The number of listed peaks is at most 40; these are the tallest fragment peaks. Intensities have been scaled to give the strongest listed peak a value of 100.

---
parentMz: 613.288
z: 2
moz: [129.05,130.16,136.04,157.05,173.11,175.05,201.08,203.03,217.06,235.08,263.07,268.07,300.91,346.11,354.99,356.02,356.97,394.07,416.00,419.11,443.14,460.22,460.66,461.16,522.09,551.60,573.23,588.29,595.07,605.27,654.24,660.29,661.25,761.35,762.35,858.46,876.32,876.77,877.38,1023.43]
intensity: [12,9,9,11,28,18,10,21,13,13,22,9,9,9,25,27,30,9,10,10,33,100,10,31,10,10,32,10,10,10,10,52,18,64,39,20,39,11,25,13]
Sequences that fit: {"SDFDTSLPSTR": "99%"}
Share of listed intensity explained: 53%; Taxon: Trichodesmium erythraeum
Ion assignments: 157.05 y1-H2O, 175.05 y1 or a2, 203.03 b2, 346.11 y3-NH3, 443.14 y4-NH3, 460.22 y4, 573.23 y5, 660.29 y6, 661.25 y6 iso1, 761.35 y7, 762.35 y7 iso1, 876.32 y8, 1023.43 y9

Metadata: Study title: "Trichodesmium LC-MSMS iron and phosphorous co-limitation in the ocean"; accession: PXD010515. Source organism: Trichodesmium erythraeum IMS101. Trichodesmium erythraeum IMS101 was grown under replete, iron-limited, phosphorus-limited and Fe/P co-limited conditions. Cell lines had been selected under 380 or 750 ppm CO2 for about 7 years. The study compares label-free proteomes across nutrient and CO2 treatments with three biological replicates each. Experimental condition: strain: IMS101. Cleaved with trypsin. Acquired on Orbitrap Fusion. Fragment masses are of low resolution, good to about 0.5 m/z.